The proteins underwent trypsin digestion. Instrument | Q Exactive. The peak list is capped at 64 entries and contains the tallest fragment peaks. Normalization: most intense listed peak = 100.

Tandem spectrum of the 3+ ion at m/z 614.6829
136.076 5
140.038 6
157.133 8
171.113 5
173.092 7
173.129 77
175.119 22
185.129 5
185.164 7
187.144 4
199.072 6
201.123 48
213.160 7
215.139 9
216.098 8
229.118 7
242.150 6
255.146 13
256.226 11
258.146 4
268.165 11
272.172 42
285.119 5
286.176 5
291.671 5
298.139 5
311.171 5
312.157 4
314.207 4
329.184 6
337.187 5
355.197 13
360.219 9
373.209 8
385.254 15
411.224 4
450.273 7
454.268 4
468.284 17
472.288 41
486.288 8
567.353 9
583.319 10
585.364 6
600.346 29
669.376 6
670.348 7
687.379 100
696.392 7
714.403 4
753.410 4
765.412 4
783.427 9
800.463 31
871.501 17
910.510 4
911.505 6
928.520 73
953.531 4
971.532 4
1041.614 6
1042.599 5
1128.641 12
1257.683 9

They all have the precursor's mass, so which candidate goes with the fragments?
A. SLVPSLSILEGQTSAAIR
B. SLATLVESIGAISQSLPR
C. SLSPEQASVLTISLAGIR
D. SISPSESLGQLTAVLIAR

SLATLVESIGAISQSLPR, candidate B. b and y ions that find a matching peak: 2 for A, 18 for B, 2 for C and 2 for D.

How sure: 99%
Labelled peaks:
* 175.119 = y1 +R
* 272.172 = y2 +P
* 385.254 = y3 +L
* 472.288 = y4 +S
* 600.346 = y5 +Q
* 687.379 = y6 +S
* 800.463 = y7 +I
* 871.501 = y8 +A
* 928.520 = y9 +G
* 1041.614 = y10 +I
* 1128.641 = y11 +S
* 1257.683 = y12 +E
* 201.123 = b2 +SL
* 373.209 = b4 +AT
* 486.288 = b5 +L
* 585.364 = b6 +V
* 714.403 = b7 +E
* 971.532 = b10 +SIG
* 255.146 = y2-NH3
* 583.319 = y5-NH3
* 291.671 = y5-H2O++
* 670.348 = y6-NH3
* 910.510 = y9-H2O
* 355.197 = b4-H2O
* 468.284 = b5-H2O
* 567.353 = b6-H2O
* 696.392 = b7-H2O
* 783.427 = b8-H2O
* 953.531 = b10-H2O
* 173.129 = a2
* 157.133 = int(LA-CO)
* 171.113 = int(IG)
* 173.092 = int(AT)
* 185.129 = int(LA)
* 185.164 = int(LV-CO)
* 187.144 = int(TL-CO)
* 213.160 = int(LV)
* 215.139 = int(TL)
* 216.098 = int(SQ)
* 229.118 = int(VE)
* 242.150 = int(IGA)
* 258.146 = int(SIG)
* 268.165 = int(LAT-H2O)
* 286.176 = int(LAT)
* 311.171 = int(ISQ-H2O)
* 314.207 = int(TLV)
* 329.184 = int(ISQ)